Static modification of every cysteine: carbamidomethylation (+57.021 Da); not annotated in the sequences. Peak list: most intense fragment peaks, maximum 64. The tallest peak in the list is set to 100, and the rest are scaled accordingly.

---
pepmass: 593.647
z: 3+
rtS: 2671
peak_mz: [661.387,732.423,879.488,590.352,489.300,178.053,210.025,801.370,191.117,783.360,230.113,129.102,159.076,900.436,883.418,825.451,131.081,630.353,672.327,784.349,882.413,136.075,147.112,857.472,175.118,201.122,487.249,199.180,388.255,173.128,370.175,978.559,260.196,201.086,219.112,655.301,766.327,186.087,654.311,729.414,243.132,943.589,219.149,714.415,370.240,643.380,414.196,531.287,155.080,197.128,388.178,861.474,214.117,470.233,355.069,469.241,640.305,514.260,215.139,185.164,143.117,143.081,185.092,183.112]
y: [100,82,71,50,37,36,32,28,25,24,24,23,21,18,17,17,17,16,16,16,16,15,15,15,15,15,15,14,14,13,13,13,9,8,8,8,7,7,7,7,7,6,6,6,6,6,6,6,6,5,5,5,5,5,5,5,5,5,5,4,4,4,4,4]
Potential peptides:
1. SATQVNAEVFAATTQLK (0.99)
PTMs: none | Calculated mass: 1777.9210 Da | Share of listed intensity explained: 71% | Cleavages seen: 13 of 16 | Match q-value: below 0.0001
Peak identities:
mz,ion
129.102,y(1)-H2O
131.081,a(2)
143.081,internal-AA
147.112,y(1)
159.076,b(2)
186.087,internal-NA
191.117,internal-FA-CO
201.086,internal-AE
214.117,internal-VN
219.112,internal-FA
230.113,internal-TQ
260.196,y(2)
370.175,b(4)-H2O
370.240,y(3)-H2O
388.178,b(4)
388.255,y(3)
414.196,internal-VNAE
469.241,b(5)-H2O
487.249,b(5)
489.300,y(4)
590.352,y(5)
643.380,y(6)-H2O
654.311,b(7)-H2O
655.301,b(7)-NH3
661.387,y(6)
672.327,b(7)
714.415,y(7)-H2O
732.423,y(7)
783.360,b(8)-H2O
784.349,b(8)-NH3
801.370,b(8)
861.474,y(8)-H2O
879.488,y(8)
883.418,b(9)-NH3
900.436,b(9)
978.559,y(9)

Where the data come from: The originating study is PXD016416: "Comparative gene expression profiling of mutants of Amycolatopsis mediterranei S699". Derived from Amycolatopsis mediterranei S699. Sample conditions: material: cells. Digestion of the proteins employed trypsin. Recorded on Q Exactive.